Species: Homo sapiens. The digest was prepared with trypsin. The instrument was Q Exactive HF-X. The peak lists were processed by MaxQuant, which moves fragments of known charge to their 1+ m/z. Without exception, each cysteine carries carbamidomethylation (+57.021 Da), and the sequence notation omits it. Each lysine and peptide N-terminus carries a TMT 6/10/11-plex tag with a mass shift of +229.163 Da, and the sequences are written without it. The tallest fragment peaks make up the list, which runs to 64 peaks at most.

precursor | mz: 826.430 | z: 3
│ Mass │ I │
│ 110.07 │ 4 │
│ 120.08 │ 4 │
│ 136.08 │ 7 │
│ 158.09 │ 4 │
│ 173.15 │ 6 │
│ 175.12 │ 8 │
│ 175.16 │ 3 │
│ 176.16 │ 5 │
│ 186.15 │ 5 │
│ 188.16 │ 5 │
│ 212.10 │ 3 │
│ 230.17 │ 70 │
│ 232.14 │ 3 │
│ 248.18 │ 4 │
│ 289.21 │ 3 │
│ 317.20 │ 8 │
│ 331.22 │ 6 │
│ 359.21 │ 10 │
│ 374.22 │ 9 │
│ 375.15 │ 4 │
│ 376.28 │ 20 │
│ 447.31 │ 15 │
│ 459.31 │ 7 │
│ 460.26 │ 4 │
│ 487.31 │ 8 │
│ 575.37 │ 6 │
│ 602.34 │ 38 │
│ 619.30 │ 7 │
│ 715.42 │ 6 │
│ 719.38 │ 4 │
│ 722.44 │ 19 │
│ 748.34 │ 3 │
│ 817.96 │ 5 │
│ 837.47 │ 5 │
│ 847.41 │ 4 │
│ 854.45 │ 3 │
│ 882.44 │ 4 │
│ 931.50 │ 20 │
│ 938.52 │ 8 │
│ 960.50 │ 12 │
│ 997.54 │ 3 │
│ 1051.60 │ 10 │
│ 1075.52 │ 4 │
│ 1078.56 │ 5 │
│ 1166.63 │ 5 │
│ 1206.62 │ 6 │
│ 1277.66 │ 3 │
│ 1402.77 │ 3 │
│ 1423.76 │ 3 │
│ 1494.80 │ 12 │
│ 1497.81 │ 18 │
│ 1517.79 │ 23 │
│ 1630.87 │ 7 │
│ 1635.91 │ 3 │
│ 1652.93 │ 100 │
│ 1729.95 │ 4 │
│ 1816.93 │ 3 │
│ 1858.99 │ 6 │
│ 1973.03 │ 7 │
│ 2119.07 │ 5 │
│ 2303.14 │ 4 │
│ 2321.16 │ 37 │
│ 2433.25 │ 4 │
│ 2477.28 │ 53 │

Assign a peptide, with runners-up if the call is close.
ETTTGYYKDIVENICGR 0.99

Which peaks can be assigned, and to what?
175.12 is y1, 232.14 is y2, 619.30 is y5, 748.34 is y6, 847.41 is y7, 960.50 is y8, 1075.52 is y9, 2119.07 is y16, 359.21 is b1, 460.26 is b2, 719.38 is b5, 882.44 is b6, 1402.77 is b8, 1517.79 is b9, 1630.87 is b10, 1729.95 is b11, 1858.99 is b12, 1973.03 is b13, 158.09 is y1-17, 375.15 is y3-17, 331.22 is a1, 854.45 is a6, 2477.28 is p, 136.08 is Y immonium, 230.17 is tag ion

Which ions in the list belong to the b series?
b1, b2, b5, b6, b8, b9, b10, b11, b12 and b13.

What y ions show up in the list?
y1, y2, y5, y6, y7, y8, y9 and y16.

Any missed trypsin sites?
1 altogether: after K8.

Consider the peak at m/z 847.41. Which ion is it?
The ion y7 accounts for m/z 847.41: the last 7 residues (VENICGR), charge 1+.